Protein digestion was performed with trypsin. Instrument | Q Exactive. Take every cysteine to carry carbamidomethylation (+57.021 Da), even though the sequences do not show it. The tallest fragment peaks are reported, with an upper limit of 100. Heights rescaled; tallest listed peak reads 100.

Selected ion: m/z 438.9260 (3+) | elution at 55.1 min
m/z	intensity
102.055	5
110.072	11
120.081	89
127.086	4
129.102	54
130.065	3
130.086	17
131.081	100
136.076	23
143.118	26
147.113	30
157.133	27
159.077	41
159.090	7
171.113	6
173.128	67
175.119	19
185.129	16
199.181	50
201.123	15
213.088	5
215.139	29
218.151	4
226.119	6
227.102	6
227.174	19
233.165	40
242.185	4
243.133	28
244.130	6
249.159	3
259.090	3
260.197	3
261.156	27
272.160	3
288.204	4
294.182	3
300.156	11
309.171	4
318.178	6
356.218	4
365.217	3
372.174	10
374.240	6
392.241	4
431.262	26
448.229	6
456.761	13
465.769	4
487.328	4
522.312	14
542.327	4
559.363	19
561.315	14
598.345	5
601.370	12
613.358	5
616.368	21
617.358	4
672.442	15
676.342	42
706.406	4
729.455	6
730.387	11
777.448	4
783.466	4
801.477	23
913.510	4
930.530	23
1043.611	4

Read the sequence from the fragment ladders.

Charge 3+ and m/z 438.9260 put the neutral mass of the precursor at 1313.756 Da.

The y series is read from the C-terminus and starts from water plus a proton (19.018):
y1 147.113: +128.095 = K
y2 261.156: +114.043 = N
y3 318.178: +57.022 = G
y4 431.262: +113.084 = L/I
y5 559.363: +128.101 = K
y6 672.442: +113.079 = L/I
y7 801.477: +129.035 = E
y8 930.530: +129.053 = E
y9 1043.611: +113.081 = L/I
End of the y ladder to MH+: 271.15 = a gap that this step does not resolve

b series (read from the N-terminus; start 1.007, a proton):
b2 159.077: +158.070 = a gap, perhaps A + S, or G + T
b3 272.160: +113.083 = L/I

What the steps support is <158.070>LLEELKLGNK; they leave the rest open. L is written for L/I.

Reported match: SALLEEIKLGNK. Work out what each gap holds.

158.070 = SA (calculated 158.069)
Total: 1313.755 Da calculated, 1313.756 Da from the precursor.

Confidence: 99%
Peak assignments:
- y1+ +K, 147.11
- y2+ +N, 261.16
- y2++, 131.08
- y3+ +G, 318.18
- y4+ +L, 431.26
- y5+ +K, 559.36
- y6+ +I, 672.44
- y7+ +E, 801.48
- y8+ +E, 930.53
- y8++, 465.77
- y9+ +L, 1043.61
- y9++, 522.31
- b2+ +SA, 159.08
- b3+ +L, 272.16
- y1-H2O+, 129.10
- y1-NH3+, 130.09
- y2-NH3+, 244.13
- y5-NH3+, 542.33
- y7-H2O+, 783.47
- y7-H2O++, 392.24
- y8-NH3+, 913.51
- y8-H2O++, 456.76
- int. LLE, 356.22
- int. LEE, 372.17
- immonium E, 102.06